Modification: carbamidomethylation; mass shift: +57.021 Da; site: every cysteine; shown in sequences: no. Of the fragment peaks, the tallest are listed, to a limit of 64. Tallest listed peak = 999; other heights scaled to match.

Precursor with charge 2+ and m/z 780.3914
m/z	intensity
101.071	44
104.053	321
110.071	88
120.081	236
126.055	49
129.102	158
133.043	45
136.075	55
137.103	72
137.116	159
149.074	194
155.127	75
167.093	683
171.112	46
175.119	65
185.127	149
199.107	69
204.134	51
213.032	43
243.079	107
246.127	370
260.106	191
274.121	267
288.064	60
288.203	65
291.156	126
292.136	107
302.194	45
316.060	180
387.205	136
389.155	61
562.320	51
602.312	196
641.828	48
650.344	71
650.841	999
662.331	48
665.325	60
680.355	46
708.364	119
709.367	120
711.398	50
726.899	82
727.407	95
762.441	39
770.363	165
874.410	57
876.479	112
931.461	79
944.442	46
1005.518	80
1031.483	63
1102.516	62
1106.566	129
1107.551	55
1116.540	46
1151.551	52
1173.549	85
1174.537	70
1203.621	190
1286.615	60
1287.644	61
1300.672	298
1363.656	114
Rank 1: MQPPTESQVTYLR(+10.01)
Confidence in the match: confident
Other candidates: nothing close
Modifications: a heavy SILAC label on R13
Molecular formula: C61[13C]6H108N14[15N]4O22S
Monoisotopic mass: 1558.7689 Da
Error: -0.4 ppm
Matched intensity: 36%
Species: Homo sapiens
Measured neutral mass: 1558.768 Da
Identified fragments:
101.071	44	immonium Q
104.053	321	immonium M
110.071	88	unknown
120.081	236	unknown
126.055	49	unknown
129.102	158	unknown
133.043	45	unknown
136.075	55	immonium Y
137.103	72	unknown
137.116	159	unknown
149.074	194	unknown
155.127	75	unknown
167.093	683	unknown
171.112	46	unknown
175.119	65	unknown
185.127	149	y1+
199.107	69	unknown
204.134	51	unknown
213.032	43	unknown
243.079	107	b2-NH3+
246.127	370	unknown
260.106	191	b2+
274.121	267	unknown
288.064	60	unknown
288.203	65	unknown
291.156	126	unknown
292.136	107	unknown
302.194	45	unknown
316.060	180	unknown
387.205	136	unknown
389.155	61	unknown
562.320	51	y4+
602.312	196	y10++
641.828	48	y11-H2O++
650.344	71	unknown
650.841	999	y11++
662.331	48	unknown
665.325	60	unknown
680.355	46	unknown
708.364	119	unknown
709.367	120	unknown
711.398	50	unknown
726.899	82	unknown
727.407	95	unknown
762.441	39	unknown
770.363	165	unknown
874.410	57	unknown
876.479	112	y7+
931.461	79	unknown
944.442	46	unknown
1005.518	80	y8+
1031.483	63	unknown
1102.516	62	unknown
1106.566	129	y9+
1107.551	55	unknown
1116.540	46	unknown
1151.551	52	unknown
1173.549	85	unknown
1174.537	70	unknown
1203.621	190	y10+
1286.615	60	unknown
1287.644	61	unknown
1300.672	298	y11+
1363.656	114	unknown

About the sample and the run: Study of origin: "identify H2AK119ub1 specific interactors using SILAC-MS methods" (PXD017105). The origin of the sample is Homo sapiens. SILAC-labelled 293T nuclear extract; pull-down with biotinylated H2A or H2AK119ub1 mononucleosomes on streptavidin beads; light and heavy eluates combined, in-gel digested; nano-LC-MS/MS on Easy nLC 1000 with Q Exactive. Conditions of this sample: strain: HEK293T; material: nuclear extract pull-down; extract: mononucleosome pull-down, in-gel digest; bait: H2AK119ub1 mononucleosome and unmodified H2A mononucleosome mixed. Proteolytic enzyme: trypsin. Instrument: Q Exactive, HCD.